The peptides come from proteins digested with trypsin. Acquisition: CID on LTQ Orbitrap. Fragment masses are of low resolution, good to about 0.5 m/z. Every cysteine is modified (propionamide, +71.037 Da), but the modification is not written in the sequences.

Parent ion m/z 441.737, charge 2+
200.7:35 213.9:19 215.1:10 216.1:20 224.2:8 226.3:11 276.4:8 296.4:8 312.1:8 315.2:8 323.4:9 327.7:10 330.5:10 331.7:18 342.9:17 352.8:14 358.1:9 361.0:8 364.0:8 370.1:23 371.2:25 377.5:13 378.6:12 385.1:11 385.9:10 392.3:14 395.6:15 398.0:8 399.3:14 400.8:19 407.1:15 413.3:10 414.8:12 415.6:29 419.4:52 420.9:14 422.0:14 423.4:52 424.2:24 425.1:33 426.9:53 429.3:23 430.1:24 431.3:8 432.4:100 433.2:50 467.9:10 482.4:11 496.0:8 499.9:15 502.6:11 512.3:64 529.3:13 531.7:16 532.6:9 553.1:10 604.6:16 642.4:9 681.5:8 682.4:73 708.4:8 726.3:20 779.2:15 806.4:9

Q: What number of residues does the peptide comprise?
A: Peptide length = 8 residues.

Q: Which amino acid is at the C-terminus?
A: It is arginine (R).

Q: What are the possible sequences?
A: LSGLSYSR (95%)

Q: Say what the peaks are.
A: y3 425.1 | y4 512.3 | y6 682.4 | b4 371.2 | b7 708.4 | y3-H2O 407.1 | precursor-H2O²⁺ 432.4